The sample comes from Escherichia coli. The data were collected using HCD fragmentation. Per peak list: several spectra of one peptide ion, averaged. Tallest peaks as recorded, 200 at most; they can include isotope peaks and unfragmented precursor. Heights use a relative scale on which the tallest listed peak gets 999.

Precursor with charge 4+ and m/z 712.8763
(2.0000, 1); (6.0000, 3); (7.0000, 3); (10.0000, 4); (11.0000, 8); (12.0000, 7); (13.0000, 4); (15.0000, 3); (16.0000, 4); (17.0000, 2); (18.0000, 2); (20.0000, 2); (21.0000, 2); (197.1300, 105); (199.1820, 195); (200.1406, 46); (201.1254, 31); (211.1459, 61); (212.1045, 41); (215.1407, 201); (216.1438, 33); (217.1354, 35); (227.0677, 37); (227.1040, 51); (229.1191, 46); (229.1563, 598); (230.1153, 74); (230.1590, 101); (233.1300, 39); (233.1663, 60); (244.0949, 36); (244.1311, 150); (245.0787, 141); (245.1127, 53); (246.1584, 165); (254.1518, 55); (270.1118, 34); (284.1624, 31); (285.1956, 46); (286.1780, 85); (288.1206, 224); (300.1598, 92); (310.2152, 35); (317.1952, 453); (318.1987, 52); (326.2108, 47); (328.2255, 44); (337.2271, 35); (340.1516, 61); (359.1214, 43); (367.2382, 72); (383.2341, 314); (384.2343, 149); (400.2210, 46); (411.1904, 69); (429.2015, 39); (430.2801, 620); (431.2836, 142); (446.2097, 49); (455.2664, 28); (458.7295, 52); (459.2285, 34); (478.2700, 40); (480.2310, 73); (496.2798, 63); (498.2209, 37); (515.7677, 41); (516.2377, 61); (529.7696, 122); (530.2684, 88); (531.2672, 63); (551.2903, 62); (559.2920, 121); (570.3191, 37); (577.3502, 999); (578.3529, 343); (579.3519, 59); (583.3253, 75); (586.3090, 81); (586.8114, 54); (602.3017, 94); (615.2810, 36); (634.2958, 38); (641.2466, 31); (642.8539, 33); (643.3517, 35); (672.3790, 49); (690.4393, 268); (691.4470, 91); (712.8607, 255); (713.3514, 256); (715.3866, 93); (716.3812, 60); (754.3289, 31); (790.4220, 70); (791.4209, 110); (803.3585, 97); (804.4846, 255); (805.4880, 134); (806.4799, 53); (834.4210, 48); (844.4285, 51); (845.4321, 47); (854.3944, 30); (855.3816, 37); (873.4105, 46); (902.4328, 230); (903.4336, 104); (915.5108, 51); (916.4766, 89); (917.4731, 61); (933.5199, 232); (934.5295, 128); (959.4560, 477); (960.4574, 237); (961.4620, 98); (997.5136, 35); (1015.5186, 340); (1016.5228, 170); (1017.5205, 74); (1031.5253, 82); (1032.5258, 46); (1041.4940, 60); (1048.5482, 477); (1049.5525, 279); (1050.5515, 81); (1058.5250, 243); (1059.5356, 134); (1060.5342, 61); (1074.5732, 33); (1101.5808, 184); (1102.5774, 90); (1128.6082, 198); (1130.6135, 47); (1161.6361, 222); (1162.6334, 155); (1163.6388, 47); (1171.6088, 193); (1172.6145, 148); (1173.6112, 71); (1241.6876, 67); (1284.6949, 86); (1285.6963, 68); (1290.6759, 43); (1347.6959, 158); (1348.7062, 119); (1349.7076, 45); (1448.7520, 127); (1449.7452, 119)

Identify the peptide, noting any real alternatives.
LKDMALED[+45.9877]VLIITGELDENLFLAAR (secure)

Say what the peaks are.
  197.1300 int IT-H2O
  201.1254 int LD-CO
  215.1407 int IT
  216.1438 int IT 13C
  227.0677 int DE-H2O
  229.1191 int LD
  244.0949 int EN
  244.1311 int KD
  245.0787 int DE
  246.1584 y2
  270.1118 int TGE-H2O
  288.1206 int TGE
  300.1598 int GEL
  310.2152 int IIT-H2O
  317.1952 y3
  318.1987 y3 13C
  328.2255 int IIT
  359.1214 int DEN
  430.2801 y4
  431.2836 y4 13C
  446.2097 int KDMA
  515.7677 y9-H2O++
  559.2920 b5
  577.3502 y5
  578.3529 y5 13C
  579.3519 y5 13C2
  672.3790 b6
  690.4393 y6
  691.4470 y6 13C
  804.4846 y7
  805.4880 y7 13C
  806.4799 y7 13C2
  915.5108 y8-H2O
  933.5199 y8
  934.5295 y8 13C
  1031.5253 y9-NH3
  1032.5258 y9-NH3 13C
  1048.5482 y9
  1049.5525 y9 13C
  1050.5515 y9 13C2
  1161.6361 y10
  1162.6334 y10 13C
  1163.6388 y10 13C2
  1290.6759 y11
  1347.6959 y12
  1348.7062 y12 13C
  1349.7076 y12 13C2
  1448.7520 y13
  1449.7452 y13 13C

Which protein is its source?
Large ribosomal subunit protein uL4 (rplD, P60723), residues 138 to 162.